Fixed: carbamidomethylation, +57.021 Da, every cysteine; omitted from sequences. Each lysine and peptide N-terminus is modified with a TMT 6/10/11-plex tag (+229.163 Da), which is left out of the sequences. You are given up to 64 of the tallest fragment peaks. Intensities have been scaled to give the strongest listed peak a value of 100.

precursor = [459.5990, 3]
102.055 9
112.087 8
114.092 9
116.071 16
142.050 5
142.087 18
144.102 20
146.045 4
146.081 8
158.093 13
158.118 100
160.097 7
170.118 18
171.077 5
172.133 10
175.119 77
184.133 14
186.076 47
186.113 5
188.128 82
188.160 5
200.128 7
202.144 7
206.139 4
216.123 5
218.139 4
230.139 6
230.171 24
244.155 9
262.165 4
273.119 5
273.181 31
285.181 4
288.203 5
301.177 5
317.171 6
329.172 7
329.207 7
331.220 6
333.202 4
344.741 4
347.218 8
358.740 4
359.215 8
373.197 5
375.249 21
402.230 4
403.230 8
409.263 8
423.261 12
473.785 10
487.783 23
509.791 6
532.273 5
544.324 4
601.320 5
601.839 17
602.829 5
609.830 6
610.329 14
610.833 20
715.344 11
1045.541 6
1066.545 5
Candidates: {"EKEEIDR": "likely, 65%", "EKEELDR": "unlikely, 35%"}
Leucine and isoleucine cannot be told apart here.
Observed mass: 1375.775 Da
Annotated peaks, assuming the first: 102.06 = imm(E), 112.09 = imm(R-NH3), 158.09 = y1-NH3, 175.12 = y1, 230.17 = tag ion, 273.12 = y2-NH3, 331.22 = a1, 358.74 = b2(2+), 359.22 = b1, 403.23 = y3, 423.26 = b3(2+), 487.78 = b4(2+), 509.79 = y6(2+), 532.27 = y4, 544.32 = b5(2+), 601.84 = b6(2+)

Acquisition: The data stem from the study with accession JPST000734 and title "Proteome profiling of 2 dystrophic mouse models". Sample from Mus musculus. Experimental condition: strain: C57BL/6 background; material: tibialis anterior muscle; health: mixed: healthy and Duchenne muscular dystrophy models; multiplexed genotypes: wild type, mdx, mdx52 (3 mice each); fraction: IEF fraction 45. Proteolytic enzyme: trypsin. Peptides were fragmented with HCD and the spectra were recorded on Q Exactive.